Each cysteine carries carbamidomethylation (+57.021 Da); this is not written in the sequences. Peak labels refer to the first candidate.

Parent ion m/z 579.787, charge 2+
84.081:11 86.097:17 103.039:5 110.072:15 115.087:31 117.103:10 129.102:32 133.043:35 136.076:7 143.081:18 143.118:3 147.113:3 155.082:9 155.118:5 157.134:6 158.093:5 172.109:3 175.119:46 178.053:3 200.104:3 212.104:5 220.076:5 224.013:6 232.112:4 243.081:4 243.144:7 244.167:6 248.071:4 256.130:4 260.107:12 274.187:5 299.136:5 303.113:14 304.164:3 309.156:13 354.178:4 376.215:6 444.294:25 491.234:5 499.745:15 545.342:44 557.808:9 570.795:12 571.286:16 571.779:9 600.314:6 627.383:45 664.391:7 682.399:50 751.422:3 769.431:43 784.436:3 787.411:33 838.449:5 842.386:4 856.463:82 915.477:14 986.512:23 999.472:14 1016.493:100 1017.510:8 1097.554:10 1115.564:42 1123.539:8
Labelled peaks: 175.119 [y1 +R], 274.187 [y2 +V], 444.294 [y4 +GL], 545.342 [y5 +T], 682.399 [y6 +H], 769.431 [y7 +S], 856.463 [y8 +S], 1016.493 [y9 +C], 143.081 [b1 +[Carbamyl]-V], 303.113 [b2 +C], 158.093 [y1-NH3], 664.391 [y6-H2O], 751.422 [y7-H2O], 376.215 [y7-H2O++], 838.449 [y8-H2O], 999.472 [y9-NH3], 499.745 [y9-H2O++], 115.087 [a1], 220.076 [internal CS-CO], 248.071 [internal CS], 86.097 [immonium L/I], 110.072 [immonium H], 133.043 [immonium C(cam)]
Top hit: [Carbamyl]-VCSSHTGLVR
Estimated confidence: highly likely, 90%
PTMs: carbamylation on the N-terminus | Molecular formula: C46H79N17O16S | Intensity explained: 58% | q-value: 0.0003 | From protein: Small ribosomal subunit protein uS14B (RPS29B, P41058) | Protein's organism: Saccharomyces cerevisiae | Measured neutral mass: 1157.559 Da | Residues whose order the peaks leave open: G7-L8

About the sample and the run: Species in the dataset: Chlamydomonas reinhardtii and Saccharomyces cerevisiae. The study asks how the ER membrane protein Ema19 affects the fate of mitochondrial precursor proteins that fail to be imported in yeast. Conditions of this sample: material: cell lysate; medium: full medium with 2% glucose; extract: GFP-Trap co-immunoprecipitation, on-bead tryptic digest. The enzyme used for digestion was trypsin. Which instrument? Q Exactive HF. Note that fragments of known charge are reported as if singly charged.